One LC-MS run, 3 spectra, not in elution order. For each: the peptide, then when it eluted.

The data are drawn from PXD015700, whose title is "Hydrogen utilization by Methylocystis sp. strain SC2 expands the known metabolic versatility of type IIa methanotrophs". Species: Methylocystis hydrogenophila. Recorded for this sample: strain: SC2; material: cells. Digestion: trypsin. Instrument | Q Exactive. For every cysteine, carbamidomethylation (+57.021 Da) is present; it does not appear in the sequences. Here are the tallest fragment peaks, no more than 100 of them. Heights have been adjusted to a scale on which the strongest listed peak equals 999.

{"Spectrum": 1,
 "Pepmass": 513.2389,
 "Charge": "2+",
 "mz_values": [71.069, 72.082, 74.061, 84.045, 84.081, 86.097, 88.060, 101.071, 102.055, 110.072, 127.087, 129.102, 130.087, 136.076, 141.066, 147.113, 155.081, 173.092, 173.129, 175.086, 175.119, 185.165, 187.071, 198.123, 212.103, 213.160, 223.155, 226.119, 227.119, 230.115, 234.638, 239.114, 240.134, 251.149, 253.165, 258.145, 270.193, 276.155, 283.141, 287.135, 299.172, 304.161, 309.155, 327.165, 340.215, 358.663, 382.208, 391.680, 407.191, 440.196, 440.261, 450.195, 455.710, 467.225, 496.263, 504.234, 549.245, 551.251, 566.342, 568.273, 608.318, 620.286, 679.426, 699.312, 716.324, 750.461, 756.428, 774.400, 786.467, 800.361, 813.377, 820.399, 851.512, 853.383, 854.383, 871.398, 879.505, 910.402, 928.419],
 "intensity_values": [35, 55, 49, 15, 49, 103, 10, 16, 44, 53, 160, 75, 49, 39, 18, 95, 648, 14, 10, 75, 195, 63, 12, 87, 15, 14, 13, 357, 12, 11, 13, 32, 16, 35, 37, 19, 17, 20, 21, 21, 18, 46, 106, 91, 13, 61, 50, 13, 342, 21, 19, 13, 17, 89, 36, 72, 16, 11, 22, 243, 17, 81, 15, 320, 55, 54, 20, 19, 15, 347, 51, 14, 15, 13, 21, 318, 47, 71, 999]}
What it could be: {"PGATMTYER": 0.99}
Peaks accounted for: T immonium 74.061, E-H2O immonium 84.045, E immonium 102.055, a2 127.087, Y immonium 136.076, b2 155.081, internal AT 173.092, y1 175.119, a3 198.123, internal GAT-H2O 212.103, b3 226.119, internal GAT 230.115, y2-NH3 287.135, a4 299.172, y2 304.161, b4-H2O 309.155, b4 327.165, y6-H2O^2 391.680, b5-H2O 440.196, y3-NH3 450.195, y8-H2O^2 455.710, y3 467.225, p-H2O^2 504.234, y4-NH3 551.251, y4 568.273, y5 699.312, y6 800.361, y7-H2O 853.383, y7 871.398, y8-H2O 910.402, y8 928.419
Recorded at 25.0 min

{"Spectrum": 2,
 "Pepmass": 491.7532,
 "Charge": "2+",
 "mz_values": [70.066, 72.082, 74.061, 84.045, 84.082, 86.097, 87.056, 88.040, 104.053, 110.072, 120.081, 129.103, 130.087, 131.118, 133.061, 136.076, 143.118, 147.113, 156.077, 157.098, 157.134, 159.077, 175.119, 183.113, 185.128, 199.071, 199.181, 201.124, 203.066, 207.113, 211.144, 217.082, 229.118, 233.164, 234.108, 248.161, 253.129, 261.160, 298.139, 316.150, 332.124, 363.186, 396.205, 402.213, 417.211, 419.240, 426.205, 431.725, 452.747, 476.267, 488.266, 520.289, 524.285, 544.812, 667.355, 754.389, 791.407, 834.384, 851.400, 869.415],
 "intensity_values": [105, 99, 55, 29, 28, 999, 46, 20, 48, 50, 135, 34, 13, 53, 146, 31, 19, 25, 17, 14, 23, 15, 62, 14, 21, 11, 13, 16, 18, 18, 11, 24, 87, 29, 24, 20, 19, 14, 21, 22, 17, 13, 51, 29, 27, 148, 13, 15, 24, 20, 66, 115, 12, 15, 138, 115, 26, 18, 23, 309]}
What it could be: {"LN(+0.98)SFTPFR": 0.99}
Peaks accounted for: P immonium 70.066, T immonium 74.061, L/I immonium 86.097, F immonium 120.081, y1 175.119, a2 201.124, internal N(+0.98)S 203.066, b2 229.118, b3-H2O 298.139, b3 316.150, y3-NH3 402.213, y3 419.240, y7-H2O^2 426.205, y4 520.289, y5 667.355, y6 754.389, y7-H2O 851.400, y7 869.415
Recorded at 63.9 min

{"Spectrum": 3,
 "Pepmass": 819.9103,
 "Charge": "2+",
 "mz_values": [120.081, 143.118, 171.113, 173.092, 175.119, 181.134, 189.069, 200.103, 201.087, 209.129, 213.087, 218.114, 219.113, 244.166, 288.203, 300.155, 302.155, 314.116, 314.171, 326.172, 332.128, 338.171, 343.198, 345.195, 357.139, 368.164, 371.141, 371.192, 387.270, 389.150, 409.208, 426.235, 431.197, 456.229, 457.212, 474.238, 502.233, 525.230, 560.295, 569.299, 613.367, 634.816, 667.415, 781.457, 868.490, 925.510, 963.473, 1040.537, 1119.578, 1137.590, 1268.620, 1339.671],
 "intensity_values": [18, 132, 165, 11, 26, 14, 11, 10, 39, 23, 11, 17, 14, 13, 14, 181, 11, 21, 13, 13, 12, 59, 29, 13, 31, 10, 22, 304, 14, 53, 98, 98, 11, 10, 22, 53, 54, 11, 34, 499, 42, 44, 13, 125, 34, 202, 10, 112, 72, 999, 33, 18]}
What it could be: {"GIEAMPDGSPAPQ(+0.98)VLR": 0.98}
Peaks accounted for: a2 143.118, b2 171.113, internal EA-CO 173.092, y1 175.119, internal EA 201.087, internal PD 213.087, y2 288.203, b3 300.155, internal EAM-H2O 314.116, internal IEA 314.171, internal PQ(+0.98)V 326.172, internal EAM 332.128, a4 343.198, internal PDGS 357.139, b4 371.192, y3 387.270, y8-NH3^2 426.235, a5 474.238, b5 502.233, internal PDGSPA 525.230, y11-H2O^2 560.295, y11^2 569.299, y5 613.367, y12^2 634.816, y7 781.457, y8 868.490, y9 925.510, y10 1040.537, y11-H2O 1119.578, y11 1137.590, y12 1268.620, y13 1339.671
Recorded at 67.1 min